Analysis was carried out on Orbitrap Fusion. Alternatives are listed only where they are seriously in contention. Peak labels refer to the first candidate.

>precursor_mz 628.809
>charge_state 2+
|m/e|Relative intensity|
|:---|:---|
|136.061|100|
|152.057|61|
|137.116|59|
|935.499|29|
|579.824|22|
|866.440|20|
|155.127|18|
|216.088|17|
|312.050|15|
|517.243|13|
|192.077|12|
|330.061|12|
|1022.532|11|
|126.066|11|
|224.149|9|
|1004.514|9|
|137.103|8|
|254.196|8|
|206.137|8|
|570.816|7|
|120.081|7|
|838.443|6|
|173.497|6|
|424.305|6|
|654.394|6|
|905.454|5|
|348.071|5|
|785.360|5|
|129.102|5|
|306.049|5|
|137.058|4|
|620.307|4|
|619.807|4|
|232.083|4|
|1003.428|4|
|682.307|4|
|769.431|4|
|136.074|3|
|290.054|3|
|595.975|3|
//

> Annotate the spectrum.
- 155.127: y1 +K(+8.01)
- 254.196: y2 +V
- 424.305: y4 +GL
- 654.394: y6 +TE
- 769.431: y7 +D
- 517.243: y9(2+) +PS(+79.97)
- 224.149: b2 +K(+8.01)S
- 1003.428: b9
- 137.116: y1-H2O
- 838.443: y8-H3PO4
- 935.499: y9-H3PO4
- 1022.532: y10-H3PO4
- 206.137: b2-H2O
- 905.454: b9-H3PO4
- 1004.514: b10-H3PO4
- 579.824: prec-H3PO4(2+)
- 619.807: prec-H2O(2+)
- 620.307: prec-NH3(2+)

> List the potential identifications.
1) K(+8.01)SPS(+79.97)DTEGLVK(+8.01), 0.98

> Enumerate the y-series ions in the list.
y1, y2, y4, y6, y7 and y9.